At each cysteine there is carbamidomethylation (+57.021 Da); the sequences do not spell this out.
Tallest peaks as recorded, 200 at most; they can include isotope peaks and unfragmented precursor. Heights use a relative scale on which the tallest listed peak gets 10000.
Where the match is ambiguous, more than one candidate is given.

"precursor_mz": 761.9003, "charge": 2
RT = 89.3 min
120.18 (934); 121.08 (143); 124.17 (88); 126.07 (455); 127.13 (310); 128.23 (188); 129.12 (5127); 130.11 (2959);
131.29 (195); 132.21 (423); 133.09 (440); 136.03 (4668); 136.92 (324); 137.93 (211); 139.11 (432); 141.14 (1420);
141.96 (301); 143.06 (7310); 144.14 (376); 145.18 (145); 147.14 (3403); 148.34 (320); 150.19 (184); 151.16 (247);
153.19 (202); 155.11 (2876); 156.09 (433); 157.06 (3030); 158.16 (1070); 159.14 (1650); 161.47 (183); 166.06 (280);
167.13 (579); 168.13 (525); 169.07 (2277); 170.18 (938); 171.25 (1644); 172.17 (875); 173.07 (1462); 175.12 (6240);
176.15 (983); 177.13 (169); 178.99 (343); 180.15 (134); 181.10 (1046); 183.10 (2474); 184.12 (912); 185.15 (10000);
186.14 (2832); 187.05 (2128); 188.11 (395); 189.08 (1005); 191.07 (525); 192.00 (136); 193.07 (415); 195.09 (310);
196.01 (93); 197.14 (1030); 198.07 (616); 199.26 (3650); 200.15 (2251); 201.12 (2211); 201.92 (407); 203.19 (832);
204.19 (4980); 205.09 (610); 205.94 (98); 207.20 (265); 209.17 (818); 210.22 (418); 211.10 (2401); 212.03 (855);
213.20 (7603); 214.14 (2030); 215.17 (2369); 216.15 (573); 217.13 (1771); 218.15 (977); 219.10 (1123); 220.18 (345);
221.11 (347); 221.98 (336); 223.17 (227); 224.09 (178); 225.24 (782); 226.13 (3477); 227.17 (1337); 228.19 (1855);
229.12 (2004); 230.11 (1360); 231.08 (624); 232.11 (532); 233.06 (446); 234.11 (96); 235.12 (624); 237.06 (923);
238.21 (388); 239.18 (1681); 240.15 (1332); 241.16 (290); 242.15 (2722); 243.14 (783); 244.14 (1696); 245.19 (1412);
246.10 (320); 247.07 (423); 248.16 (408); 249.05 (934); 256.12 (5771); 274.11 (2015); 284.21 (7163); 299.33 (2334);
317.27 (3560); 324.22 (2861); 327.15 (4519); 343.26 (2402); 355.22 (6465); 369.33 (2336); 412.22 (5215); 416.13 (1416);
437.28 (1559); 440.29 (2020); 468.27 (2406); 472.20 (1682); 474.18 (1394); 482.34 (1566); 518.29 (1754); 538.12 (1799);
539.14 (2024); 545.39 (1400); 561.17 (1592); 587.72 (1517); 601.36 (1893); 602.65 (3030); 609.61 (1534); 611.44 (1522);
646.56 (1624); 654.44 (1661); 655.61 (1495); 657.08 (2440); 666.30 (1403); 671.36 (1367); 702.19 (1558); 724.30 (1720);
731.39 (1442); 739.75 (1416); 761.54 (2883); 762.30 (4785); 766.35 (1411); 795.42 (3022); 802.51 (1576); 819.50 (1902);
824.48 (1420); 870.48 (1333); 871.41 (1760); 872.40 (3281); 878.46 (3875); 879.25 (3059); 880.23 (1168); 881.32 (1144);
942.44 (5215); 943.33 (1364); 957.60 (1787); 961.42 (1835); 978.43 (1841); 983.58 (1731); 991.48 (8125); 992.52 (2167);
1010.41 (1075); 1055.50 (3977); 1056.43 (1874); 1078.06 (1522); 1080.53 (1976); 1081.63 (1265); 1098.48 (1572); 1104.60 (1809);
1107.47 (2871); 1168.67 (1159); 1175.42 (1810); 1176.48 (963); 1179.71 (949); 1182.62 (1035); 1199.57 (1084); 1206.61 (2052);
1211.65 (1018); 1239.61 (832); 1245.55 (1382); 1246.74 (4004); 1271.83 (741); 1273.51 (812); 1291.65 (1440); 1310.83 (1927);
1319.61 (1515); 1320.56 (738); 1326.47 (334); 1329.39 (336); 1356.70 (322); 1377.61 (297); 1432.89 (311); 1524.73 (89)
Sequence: VLAAILFEQTM[+15.9949]DR
Conf.: 99%
Also possible: none
Modified residues: oxidation on M11 | Elemental formula: C67H111N17O21S | Calculated mass: 1521.7861 Da | Explained intensity: 22% | Backbone bonds with an ion: 10 of 12 | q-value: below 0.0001 | From protein: Fructose-bisphosphate aldolase class 1 (MSMEG_3507, A0QY23) | Location: 69-81 | Observed mass: 1521.786 Da | Order taken from the database: V1-L2, M11-D12
Explained peaks:
120.18 → imm F
157.06 → y1-H2O+
175.12 → y1+
185.15 → a2+
195.09 → b2-H2O+
213.20 → b2+
256.12 → a3+
284.21 → b3+
355.22 → b4+
437.28 → y3+
440.29 → a5+
468.27 → b5+
538.12 → y4+
666.30 → y5+
795.42 → y6+
942.44 → y7+
943.33 → y7+ isotope
1055.50 → y8+
1056.43 → y8+ isotope
1168.67 → y9+
1239.61 → y10+

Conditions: In terms of species, the sample is from Mycolicibacterium smegmatis. Conditions of this sample: material: whole cells; medium: Middlebrook 7H9; time: mid-exponential phase (OD600 0.8); genotype: wild type. Cleavage enzyme: trypsin. Run on Orbitrap Fusion. The fragment scans are low resolution (about ±0.5 m/z).